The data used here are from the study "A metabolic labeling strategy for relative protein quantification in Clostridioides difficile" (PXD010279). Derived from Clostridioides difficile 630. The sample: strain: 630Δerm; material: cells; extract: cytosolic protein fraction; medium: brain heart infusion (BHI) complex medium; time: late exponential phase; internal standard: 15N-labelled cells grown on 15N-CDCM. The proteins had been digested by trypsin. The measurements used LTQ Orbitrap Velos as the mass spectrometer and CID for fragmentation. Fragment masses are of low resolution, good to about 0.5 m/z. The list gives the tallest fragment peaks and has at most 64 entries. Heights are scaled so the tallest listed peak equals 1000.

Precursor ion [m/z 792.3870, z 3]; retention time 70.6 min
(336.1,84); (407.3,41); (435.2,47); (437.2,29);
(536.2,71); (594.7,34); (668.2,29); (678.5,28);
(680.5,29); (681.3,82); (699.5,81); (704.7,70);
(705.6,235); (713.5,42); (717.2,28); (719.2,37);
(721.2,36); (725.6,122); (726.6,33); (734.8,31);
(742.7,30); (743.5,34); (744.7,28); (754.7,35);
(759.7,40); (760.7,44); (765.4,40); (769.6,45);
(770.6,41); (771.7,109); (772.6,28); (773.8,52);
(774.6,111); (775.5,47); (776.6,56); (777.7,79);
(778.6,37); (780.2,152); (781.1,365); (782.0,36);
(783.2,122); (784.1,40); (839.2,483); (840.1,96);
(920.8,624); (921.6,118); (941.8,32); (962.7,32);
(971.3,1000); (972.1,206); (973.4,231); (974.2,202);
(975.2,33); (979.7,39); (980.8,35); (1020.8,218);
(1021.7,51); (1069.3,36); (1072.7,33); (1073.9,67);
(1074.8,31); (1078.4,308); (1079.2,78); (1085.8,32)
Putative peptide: GYDVTYVQNFTDVDDKIINR, probability 0.99
Modifications: none
Molecular formula: C105H159N27O36
Theoretical neutral mass: 2374.1441 Da
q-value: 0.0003
Protein: Cysteine--tRNA ligase (cysS, Q18CD5)
Residues: 57-76
Organism: Clostridioides difficile
Stretches of unproven order: G1-Y2, V7-Q8, N9-R20
Peak identities: {"y16++": 971.3, "y15++": 920.8, "y14++": 839.2, "y18++": 1078.4, "y17++": 1020.8, "b7-H2O+ or y13-H2O++": 780.2, "y12++": 725.6, "b3+": 336.1, "b6-H2O+": 681.3, "b6+": 699.5, "b5+": 536.2, "b4+": 435.2}